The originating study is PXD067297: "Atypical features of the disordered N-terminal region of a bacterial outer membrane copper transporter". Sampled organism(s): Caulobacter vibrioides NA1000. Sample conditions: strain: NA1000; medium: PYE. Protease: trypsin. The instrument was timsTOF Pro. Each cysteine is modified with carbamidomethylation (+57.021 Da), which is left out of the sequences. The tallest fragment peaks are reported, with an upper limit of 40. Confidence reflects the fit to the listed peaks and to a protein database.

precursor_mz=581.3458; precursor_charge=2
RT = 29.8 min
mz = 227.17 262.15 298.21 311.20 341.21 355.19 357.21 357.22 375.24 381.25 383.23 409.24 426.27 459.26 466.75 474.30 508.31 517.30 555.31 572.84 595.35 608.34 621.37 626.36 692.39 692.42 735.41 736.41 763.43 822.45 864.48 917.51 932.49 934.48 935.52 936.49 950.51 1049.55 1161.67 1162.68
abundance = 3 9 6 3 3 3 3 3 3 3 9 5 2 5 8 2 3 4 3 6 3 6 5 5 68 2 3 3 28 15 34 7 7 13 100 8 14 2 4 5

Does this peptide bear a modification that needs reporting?
No, none to report.

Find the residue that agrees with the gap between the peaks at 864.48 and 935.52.
Spacing 71.04 -> alanine (A), residue mass 71.04.

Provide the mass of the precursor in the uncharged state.
1160.677 Da, i.e. (m/z − 1.00728) × 2.

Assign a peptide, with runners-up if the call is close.
- LIATAPSVVYK [99%]

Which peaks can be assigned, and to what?
mz,ion
409.24,y3 +VYK
508.31,y4 +V
595.35,y5 +S
692.39,y6 +P
763.43,y7 +A
864.48,y8 +T
935.52,y9 +A
298.21,b3 +LIA
917.51,y9-H2O
459.26,y9-H2O^2+
381.25,b4-H2O
383.23,internal PSVV

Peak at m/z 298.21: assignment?
The signal at m/z 298.21 corresponds to b3, namely the first 3 residues (LIA), charge 1+.

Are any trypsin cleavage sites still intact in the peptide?
None were missed.